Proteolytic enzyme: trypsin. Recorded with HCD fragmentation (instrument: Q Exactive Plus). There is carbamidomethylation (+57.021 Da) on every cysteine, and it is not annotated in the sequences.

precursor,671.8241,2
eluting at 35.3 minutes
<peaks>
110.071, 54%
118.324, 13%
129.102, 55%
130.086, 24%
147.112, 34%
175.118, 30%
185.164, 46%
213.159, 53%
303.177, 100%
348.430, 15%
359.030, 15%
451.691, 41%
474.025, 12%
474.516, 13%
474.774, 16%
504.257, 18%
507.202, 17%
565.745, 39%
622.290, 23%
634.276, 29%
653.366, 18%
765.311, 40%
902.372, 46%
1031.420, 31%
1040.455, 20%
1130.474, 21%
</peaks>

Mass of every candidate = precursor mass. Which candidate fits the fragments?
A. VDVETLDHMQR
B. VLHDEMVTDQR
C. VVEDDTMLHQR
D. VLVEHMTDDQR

D.

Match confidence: 99%
Fragment ions:
mz,ion
110.071,immonium H
175.118,y(1)
185.164,a(2)
213.159,b(2)
303.177,y(2)
451.691,y(7)^2+
507.202,y(8)-H2O^2+
565.745,y(9)^2+
622.290,y(10)^2+
634.276,y(5)
765.311,y(6)
902.372,y(7)
1031.420,y(8)
1040.455,b(9)
1130.474,y(9)